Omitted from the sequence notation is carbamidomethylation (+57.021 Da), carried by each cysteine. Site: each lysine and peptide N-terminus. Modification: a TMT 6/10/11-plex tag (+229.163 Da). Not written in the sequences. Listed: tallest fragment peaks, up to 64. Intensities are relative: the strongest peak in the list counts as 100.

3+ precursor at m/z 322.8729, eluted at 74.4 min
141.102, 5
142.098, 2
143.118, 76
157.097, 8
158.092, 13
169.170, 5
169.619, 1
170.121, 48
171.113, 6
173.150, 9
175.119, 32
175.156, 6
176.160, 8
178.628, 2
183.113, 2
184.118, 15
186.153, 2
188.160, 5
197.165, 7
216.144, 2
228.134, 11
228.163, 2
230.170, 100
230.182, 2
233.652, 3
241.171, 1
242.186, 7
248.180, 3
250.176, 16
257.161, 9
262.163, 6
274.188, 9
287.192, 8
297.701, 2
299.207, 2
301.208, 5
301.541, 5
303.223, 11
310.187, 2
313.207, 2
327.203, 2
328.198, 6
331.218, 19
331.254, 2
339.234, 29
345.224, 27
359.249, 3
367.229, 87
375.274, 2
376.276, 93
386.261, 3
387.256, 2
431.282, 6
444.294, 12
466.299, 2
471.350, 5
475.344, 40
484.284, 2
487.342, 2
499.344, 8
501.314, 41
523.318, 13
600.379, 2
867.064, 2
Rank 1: HVGVAVR
Posterior probability: 99%
Mods: only the fixed ones
Molecular formula: C40[13C]4H76N13[15N]O10
Precursor mass error: -0.5 ppm
Intensity explained: 48%
Backbone bonds with an ion: 6 of 6
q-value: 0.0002
Protein's organism: Homo sapiens
Observed mass: 965.597 Da
Stretches of unproven order: none
Identified fragments:
y1-NH3+: 158.092
y1+: 175.119
b1++: 184.118
int. GVA: 228.134
intact tag: 230.170
b2++: 233.652
y2-NH3+: 257.161
b3++: 262.163
y2+: 274.188
int. VGVA: 327.203
y3-NH3+: 328.198
a1+: 339.234
y3+: 345.224
b1+: 367.229
y4+: 444.294
b2+: 466.299
y5-NH3+: 484.284
y5+: 501.314
b3+: 523.318
y6+: 600.379

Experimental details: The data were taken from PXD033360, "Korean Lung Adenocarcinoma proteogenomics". Sample source (organism): Homo sapiens. Experimental condition: material: lung tissue; clinical group: never-smoker lung adenocarcinoma without EGFR or ALK alteration; extract: tryptic peptides, high-pH reversed-phase fraction, global proteome; fraction: 19. Digestion enzyme: trypsin. Instrument used: Q Exactive. Fragmentation used: HCD.